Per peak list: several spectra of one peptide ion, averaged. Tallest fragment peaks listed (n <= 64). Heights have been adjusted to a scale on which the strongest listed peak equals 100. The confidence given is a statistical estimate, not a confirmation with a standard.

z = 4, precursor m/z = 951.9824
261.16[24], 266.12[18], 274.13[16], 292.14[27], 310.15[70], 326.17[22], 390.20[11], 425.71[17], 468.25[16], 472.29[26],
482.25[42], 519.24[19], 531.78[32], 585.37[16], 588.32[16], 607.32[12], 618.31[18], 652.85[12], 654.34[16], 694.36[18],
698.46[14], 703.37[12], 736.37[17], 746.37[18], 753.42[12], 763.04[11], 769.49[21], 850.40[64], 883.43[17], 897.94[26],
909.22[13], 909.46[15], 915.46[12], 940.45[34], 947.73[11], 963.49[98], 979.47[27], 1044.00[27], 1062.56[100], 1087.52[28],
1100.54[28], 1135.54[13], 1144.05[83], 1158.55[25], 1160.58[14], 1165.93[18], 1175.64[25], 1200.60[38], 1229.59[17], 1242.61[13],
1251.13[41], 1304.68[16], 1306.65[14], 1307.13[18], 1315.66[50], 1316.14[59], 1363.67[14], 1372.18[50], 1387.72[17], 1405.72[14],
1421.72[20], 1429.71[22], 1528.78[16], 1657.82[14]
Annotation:
261.16 → y2
390.20 → y3
519.24 → y4
618.31 → y5
746.37 → y6
883.43 → y7
940.45 → y8
1087.52 → y9
1158.55 → y10
1229.59 → y11
1429.71 → y13
1528.78 → y14
1657.82 → y15
897.94 → y16++
979.47 → y17++
1044.00 → y18++
1100.54 → y19++
1144.05 → y20++
763.04 → y20+++
1200.60 → y21++
1372.18 → y24++
1421.72 → y25++
1165.93 → y31+++
310.15 → b3
607.32 → b6
736.37 → b7
850.40 → b8
425.71 → b8++
963.49 → b9
482.25 → b9++
1062.56 → b10
531.78 → b10++
1175.64 → b11
588.32 → b11++
1304.68 → b12
652.85 → b12++
1405.72 → b13
703.37 → b13++
1135.54 → y20-NH3++
1242.61 → y22-NH3++
1307.13 → y23-NH3++
1363.67 → y24-NH3++
292.14 → b3-H2O
1387.72 → b13-H2O
694.36 → b13-H2O++
947.73 → precursor-NH3++++
266.12 → HQ internal
654.34 → PTVENL internal
Candidates: {"ATHPTVENLVLETISLEYHEVLSAAFGHQVEENK": "99%"}
Chemical formula: C169H262N44O56; Share of listed intensity explained: 78%; Cleavages seen: 27 of 33; Residues the ladder does not order: A1-H3, P4-V6, L22-S23, N33-K34

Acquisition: The sample under study is from Escherichia coli. MS2 fragmentation method: HCD.